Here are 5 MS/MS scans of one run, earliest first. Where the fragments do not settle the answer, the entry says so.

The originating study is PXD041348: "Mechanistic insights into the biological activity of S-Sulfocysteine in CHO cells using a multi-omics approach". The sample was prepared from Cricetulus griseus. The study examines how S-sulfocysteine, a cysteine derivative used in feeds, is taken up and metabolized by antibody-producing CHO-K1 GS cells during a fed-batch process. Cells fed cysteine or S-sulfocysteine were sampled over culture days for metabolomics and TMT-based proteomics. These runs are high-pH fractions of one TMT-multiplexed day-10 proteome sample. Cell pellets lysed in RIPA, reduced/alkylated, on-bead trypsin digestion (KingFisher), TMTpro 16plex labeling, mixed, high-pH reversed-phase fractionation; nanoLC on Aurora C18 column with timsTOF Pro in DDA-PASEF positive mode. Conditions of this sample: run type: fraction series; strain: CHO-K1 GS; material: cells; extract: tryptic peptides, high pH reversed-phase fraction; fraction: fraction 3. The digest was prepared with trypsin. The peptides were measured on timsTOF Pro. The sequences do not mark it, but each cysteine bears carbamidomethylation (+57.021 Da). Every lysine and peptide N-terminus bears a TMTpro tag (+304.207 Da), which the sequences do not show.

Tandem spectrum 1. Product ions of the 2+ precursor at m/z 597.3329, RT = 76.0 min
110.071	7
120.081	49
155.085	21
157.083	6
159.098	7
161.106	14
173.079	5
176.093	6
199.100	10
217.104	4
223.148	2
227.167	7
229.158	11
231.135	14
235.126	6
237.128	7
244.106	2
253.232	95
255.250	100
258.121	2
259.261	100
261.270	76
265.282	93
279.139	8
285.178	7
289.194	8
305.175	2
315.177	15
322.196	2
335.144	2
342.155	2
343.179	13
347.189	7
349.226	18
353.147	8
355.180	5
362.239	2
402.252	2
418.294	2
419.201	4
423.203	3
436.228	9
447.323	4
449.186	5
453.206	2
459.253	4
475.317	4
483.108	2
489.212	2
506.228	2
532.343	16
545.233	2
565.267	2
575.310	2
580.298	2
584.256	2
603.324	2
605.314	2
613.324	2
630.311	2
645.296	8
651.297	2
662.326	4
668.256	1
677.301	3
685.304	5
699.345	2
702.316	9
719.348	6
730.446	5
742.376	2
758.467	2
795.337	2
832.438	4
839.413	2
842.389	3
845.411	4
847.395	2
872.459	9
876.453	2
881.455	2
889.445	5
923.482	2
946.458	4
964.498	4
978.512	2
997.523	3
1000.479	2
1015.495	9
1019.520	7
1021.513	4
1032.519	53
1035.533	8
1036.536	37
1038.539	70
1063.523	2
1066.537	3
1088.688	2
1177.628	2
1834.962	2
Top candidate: GLGPENFR
Match probability: 90%
Alternatives: none close
Precursor error: -1.1 ppm
Residues the ladder does not order: N6-R8
Explained peaks:
* 120.08 = imm. F
* 362.24 = b1
* 419.20 = y3-NH3
* 436.23 = y3
* 447.32 = a2
* 475.32 = b2
* 532.34 = b3
* 565.27 = y4
* 645.30 = y5-NH3
* 662.33 = y5
* 702.32 = y6-NH3
* 719.35 = y6
* 832.44 = y7

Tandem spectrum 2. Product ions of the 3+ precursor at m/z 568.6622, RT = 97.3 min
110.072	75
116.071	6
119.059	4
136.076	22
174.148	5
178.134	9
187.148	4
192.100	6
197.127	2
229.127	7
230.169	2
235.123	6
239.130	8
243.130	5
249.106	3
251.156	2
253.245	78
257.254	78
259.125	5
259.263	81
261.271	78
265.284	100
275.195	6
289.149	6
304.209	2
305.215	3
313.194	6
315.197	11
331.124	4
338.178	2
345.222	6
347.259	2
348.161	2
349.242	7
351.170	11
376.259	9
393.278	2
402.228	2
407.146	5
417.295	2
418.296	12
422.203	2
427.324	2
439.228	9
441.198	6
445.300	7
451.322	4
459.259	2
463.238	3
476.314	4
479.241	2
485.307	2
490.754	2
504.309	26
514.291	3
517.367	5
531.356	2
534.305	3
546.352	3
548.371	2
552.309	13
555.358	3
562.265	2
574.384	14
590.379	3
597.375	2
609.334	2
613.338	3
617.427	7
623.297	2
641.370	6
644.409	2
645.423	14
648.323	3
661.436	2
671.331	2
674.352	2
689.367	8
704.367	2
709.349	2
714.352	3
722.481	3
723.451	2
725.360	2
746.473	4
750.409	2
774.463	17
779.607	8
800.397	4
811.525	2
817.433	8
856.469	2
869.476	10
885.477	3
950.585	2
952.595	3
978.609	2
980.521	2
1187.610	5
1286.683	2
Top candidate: IVGAEIQHITYR
Match probability: 99%
Alternatives: none close
Precursor error: -2.5 ppm
Protein's organism: Cricetulus griseus
Residues the ladder does not order: Y11-R12
Explained peaks:
* 110.07 = imm. H
* 136.08 = imm. Y
* 305.22 = cleaved tag
* 338.18 = y2
* 418.30 = b1
* 422.20 = y3-NH3
* 439.23 = y3
* 517.37 = b2
* 534.31 = y4-H2O
* 552.31 = y4
* 574.38 = b3
* 617.43 = a4
* 645.42 = b4
* 689.37 = y5
* 746.47 = a5
* 774.46 = b5
* 800.40 = y6-NH3
* 817.43 = y6
* 1187.61 = y10
* 1286.68 = y11

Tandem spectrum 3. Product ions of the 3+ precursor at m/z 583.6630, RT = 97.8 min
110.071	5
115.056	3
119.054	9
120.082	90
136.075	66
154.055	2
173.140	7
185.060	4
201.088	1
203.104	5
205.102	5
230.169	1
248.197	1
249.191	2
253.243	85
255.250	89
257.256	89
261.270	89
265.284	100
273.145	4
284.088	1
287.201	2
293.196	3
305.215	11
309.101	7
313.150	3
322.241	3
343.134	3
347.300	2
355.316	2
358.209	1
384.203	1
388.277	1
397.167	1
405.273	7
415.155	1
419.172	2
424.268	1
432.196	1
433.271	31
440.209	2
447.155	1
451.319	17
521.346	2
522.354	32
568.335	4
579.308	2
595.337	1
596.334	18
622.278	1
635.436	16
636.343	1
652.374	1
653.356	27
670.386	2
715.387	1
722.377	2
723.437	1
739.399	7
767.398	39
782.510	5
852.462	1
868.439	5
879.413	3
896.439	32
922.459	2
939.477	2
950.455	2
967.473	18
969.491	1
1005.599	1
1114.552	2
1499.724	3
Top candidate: QYGNEAFLAK
Match probability: 99%
Alternatives: none close
Precursor error: -4.7 ppm
Residues the ladder does not order: none
Explained peaks:
* 120.08 = imm. F
* 136.08 = imm. Y
* 201.09 = int. EA
* 305.22 = cleaved tag
* 405.27 = a1
* 433.27 = b1
* 451.32 = y1
* 522.35 = y2
* 568.34 = a2
* 579.31 = b2-NH3
* 596.33 = b2
* 635.44 = y3
* 653.36 = b3
* 739.40 = a4
* 767.40 = b4
* 782.51 = y4
* 868.44 = a5
* 879.41 = b5-NH3
* 896.44 = b5
* 939.48 = a6
* 950.46 = b6-NH3
* 967.47 = b6
* 1114.55 = b7

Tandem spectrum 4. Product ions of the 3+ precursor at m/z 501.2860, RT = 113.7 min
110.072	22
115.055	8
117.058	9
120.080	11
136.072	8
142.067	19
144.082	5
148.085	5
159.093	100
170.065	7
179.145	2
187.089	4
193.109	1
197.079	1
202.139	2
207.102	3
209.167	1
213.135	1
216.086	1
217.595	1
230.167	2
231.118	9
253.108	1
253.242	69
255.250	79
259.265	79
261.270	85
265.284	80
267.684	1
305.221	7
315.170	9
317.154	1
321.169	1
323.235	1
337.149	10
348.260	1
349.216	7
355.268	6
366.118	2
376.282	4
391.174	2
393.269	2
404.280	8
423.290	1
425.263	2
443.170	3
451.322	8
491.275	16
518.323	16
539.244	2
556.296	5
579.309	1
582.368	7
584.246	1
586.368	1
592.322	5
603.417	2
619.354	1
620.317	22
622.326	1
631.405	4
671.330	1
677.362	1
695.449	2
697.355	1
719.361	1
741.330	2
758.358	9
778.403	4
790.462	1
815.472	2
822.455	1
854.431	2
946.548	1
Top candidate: VNILSDMHLR
Match probability: 90%
Alternatives: none close
Precursor error: -3.0 ppm
Residues the ladder does not order: H8-R10
Explained peaks:
* 110.07 = imm. H
* 213.14 = y3++
* 376.28 = a1
* 404.28 = b1
* 425.26 = y3
* 518.32 = b2
* 556.30 = y4
* 603.42 = a3
* 631.41 = b3
* 671.33 = y5
* 741.33 = y6-NH3
* 758.36 = y6
* 946.55 = b6

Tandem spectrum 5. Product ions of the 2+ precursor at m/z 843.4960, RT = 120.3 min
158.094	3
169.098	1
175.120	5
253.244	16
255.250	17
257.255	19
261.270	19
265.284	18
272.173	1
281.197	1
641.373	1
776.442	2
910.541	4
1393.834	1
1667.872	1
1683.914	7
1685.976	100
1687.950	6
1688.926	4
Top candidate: VLSGDLGQLPAGVR
Match probability: 60%
Alternatives: something unlisted 40%
Explained peaks:
* 158.09 = y1-NH3
* 175.12 = y1
* 776.44 = b5
* 910.54 = y9
* 1685.98 = prec